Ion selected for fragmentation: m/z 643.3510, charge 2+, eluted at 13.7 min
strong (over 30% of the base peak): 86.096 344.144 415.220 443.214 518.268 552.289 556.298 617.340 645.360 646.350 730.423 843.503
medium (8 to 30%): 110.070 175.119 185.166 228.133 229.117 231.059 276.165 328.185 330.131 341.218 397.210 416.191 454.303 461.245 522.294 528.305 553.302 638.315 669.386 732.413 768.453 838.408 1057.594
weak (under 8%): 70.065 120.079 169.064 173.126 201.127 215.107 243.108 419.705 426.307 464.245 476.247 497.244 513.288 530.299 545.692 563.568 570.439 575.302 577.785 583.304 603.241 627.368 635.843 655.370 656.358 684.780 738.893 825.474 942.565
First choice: IDDVILVGGQTR [99%]
Formula: C55H96N16O19
Theoretical neutral mass: 1284.7038 Da
Precursor error: -12.7 ppm
Matched intensity: 60%
Cleavages seen: 9 of 11
Assignments:
| m/z | ion |
|---|---|
| 175.119 | y1 |
| 276.165 | y2 |
| 461.245 | y4 |
| 518.268 | y5 |
| 617.340 | y6 |
| 730.423 | y7 |
| 843.503 | y8 |
| 942.565 | y9 |
| 1057.594 | y10 |
| 229.117 | b2 |
| 344.144 | b3 |
| 443.214 | b4 |
| 556.298 | b5 |
| 669.386 | b6 |
| 768.453 | b7 |
| 825.474 | b8 |
| 201.127 | a2 |
| 415.220 | a4 |
| 528.305 | a5 |
| 231.059 | DD internal |
| 243.108 | GGQ internal |
| 328.185 | DVI internal |
| 330.131 | DDV internal |
| 86.096 | imm L/I |

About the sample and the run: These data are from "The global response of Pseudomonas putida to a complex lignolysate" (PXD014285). The origin of the sample is Pseudomonas putida KT2440. Digestion was done with trypsin. Spectra from 6550 iFunnel Q-TOF LC/MS.